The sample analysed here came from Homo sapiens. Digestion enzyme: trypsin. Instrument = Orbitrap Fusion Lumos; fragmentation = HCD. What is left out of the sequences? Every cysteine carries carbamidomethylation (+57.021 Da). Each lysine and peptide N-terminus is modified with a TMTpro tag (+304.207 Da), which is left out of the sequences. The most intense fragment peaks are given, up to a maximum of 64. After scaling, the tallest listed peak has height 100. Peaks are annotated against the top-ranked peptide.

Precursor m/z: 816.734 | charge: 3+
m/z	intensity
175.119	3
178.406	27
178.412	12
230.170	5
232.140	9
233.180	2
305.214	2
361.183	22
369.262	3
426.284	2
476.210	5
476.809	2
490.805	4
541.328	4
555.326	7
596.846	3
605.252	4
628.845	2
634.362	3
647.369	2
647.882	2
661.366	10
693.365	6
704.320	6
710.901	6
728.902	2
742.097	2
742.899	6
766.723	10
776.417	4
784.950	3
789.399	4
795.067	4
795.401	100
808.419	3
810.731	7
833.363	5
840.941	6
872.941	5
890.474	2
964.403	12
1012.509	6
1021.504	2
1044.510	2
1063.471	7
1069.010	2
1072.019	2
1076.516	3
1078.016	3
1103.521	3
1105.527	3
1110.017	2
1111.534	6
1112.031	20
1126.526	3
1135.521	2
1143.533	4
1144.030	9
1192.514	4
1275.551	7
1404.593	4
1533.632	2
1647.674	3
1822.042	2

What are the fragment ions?
795.40 = parent-64^3 | 361.18 = y3 | 964.40 = y8 | 232.14 = y2 | 1063.47 = y9 | 810.73 = parent-18^3 | 555.33 = b4^2 | 1275.55 = y11-64 | 704.32 = y6 | 742.90 = b7^2 | 693.37 = b6^2 | 476.21 = y4 | 872.94 = b9^2 | 833.36 = y7 | 1192.51 = y10 | 490.81 = b3^2 | 1404.59 = y12-64 | 605.25 = y5 | 1647.67 = y14-64 | 369.26 = b1^2 | 808.42 = b8^2 | 175.12 = y1 | 305.21 = whole tag | 426.28 = b2^2 | 1044.51 = b12^2 | 1533.63 = y13-64 | 628.85 = b5^2

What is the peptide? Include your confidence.
KNEEM(ox)EVMEVEDEGR, probability 99%

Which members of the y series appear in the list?
y1, y2, y3, y4, y5, y6, y7, y8, y9 and y10.

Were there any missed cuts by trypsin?
Count: 1. Location: after K1.

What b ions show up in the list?
b1, b2, b3, b4, b5, b6, b7, b8, b9 and b12.

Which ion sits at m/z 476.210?
m/z 476.210 is due to y4, that is, the last 4 residues (DEGR), charge 1+.